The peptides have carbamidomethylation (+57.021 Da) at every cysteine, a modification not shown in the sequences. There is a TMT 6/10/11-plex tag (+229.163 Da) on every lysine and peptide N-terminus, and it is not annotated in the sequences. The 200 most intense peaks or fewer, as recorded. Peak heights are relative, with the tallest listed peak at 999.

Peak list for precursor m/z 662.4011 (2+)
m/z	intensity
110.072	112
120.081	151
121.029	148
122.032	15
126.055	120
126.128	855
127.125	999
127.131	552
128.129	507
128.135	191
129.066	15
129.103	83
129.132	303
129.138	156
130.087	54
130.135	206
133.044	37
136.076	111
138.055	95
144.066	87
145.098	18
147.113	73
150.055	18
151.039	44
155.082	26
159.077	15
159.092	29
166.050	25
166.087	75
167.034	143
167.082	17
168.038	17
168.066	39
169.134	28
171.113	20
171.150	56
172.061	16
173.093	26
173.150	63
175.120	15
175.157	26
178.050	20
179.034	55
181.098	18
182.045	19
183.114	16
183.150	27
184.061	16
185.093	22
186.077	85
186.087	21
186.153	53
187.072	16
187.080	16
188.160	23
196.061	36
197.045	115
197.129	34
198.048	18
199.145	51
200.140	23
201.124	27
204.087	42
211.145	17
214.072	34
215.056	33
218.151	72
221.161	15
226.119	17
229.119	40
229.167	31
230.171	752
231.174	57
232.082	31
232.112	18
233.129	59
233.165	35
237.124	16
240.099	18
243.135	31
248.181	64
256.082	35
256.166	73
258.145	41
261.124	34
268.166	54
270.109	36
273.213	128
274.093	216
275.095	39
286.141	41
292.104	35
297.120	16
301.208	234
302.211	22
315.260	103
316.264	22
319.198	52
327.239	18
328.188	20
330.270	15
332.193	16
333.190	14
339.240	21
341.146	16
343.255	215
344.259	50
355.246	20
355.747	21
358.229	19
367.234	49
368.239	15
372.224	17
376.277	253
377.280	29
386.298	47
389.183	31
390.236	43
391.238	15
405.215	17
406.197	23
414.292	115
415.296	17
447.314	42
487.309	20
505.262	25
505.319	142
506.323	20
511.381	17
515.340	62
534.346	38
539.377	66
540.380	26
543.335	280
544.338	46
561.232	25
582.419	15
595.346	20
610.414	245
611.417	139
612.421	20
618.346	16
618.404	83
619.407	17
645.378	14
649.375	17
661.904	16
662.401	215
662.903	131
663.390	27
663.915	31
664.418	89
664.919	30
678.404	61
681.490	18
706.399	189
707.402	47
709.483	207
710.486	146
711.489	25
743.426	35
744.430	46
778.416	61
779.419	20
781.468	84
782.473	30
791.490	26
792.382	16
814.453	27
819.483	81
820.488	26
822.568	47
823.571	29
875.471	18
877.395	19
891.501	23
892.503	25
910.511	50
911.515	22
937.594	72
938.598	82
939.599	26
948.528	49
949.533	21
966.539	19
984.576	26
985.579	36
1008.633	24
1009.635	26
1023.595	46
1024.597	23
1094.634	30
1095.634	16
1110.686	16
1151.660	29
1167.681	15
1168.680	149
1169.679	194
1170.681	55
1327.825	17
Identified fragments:
y1 376.277
y2 505.319
y3 618.404
y4 781.468
y5 910.511
y6 1023.595
b1 301.208
b2 414.292
b3 543.335
b4 706.399
b5 819.483
b6 948.528
y2-H2O 487.309
y5-H2O 892.503
a1 273.213
a2 386.298
a3 515.340
a4 678.404
a5 791.490
precursor++ 662.401
int(LEY) 406.197
immonium Y 136.076
tag ion 230.171
reporter ion 126.128
reporter ion 127.125
reporter ion 127.131
reporter ion 128.129
reporter ion 128.135
reporter ion 129.132
reporter ion 129.138
reporter ion 130.135
tag ion isotope 231.174
b1 isotope 302.211
y1 isotope 377.280
b2 isotope 415.296
y2 isotope 506.323
b3 isotope 544.338
y3 isotope 619.407
precursor++ isotope 662.903
b4 isotope 707.402
y4 isotope 782.473
b5 isotope 820.488
y5 isotope 911.515
b6 isotope 949.533
y6 isotope 1024.597
Peptide call: ALEYIEK (more likely than not, 75%); or AIEYLQ(+0.98)K (less likely, 10%)
Observed mass: 1322.788 Da

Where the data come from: The material is from Mus musculus. Experimental condition: strain: C57BL/6J; material: pancreatic islets.